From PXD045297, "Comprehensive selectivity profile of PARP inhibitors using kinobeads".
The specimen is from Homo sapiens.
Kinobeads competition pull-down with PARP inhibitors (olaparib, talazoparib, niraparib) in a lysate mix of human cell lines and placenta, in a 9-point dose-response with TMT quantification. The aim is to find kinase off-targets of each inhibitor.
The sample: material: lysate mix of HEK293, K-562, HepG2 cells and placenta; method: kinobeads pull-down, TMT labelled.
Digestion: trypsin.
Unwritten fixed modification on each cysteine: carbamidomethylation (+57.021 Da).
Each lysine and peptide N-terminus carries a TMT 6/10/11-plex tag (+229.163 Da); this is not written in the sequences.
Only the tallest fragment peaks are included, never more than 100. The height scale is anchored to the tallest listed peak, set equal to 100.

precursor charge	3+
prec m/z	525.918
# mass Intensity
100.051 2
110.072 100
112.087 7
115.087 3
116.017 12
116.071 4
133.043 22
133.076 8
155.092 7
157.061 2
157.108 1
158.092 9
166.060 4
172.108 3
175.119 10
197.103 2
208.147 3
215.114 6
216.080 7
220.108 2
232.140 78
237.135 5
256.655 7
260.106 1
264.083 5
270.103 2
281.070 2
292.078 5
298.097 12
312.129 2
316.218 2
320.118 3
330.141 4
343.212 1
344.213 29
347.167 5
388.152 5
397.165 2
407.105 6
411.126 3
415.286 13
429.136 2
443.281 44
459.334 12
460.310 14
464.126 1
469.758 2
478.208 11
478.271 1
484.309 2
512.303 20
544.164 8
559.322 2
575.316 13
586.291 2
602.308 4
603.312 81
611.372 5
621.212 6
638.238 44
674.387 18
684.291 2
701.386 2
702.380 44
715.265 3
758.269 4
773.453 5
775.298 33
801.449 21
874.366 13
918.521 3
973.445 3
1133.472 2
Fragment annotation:
| m/z | ion |
|---|---|
| 110.072 | immonium H |
| 112.087 | immonium R-NH3 |
| 133.043 | immonium C(cam) |
| 157.108 | y1-H2O |
| 158.092 | y1-NH3 |
| 175.119 | y1 |
| 215.114 | y2-NH3 |
| 232.140 | y2 |
| 237.135 | VH internal |
| 260.106 | VC internal |
| 264.083 | CM-CO internal |
| 270.103 | HC-CO internal |
| 292.078 | CM internal |
| 298.097 | HC internal |
| 316.218 | a1 |
| 330.141 | y3-NH3 |
| 344.213 | b1 |
| 347.167 | y3 |
| 388.152 | y6²⁺ |
| 397.165 | VHC internal |
| 407.105 | CMD internal |
| 415.286 | a2 |
| 429.136 | HCM internal |
| 443.281 | b2 |
| 464.126 | CMDG internal |
| 469.758 | b6²⁺ |
| 478.208 | y4 |
| 544.164 | HCMD internal |
| 575.316 | a3 |
| 586.291 | b3-NH3 |
| 603.312 | b3 |
| 621.212 | y5-NH3 |
| 638.238 | y5 |
| 674.387 | a4 |
| 702.380 | b4 |
| 758.269 | y6-NH3 |
| 773.453 | a5 |
| 775.298 | y6 |
| 801.449 | b5 |
| 874.366 | y7 |
| 1133.472 | y9 |
Peptide call: NVCVVHCMDGR, probability 0.99
Modified residues: only the fixed ones
Monoisotopic mass: 1574.7319 Da
Backbone bonds with an ion: 10 of 10
Measured neutral mass: 1574.732 Da
Residues whose order the peaks leave open: none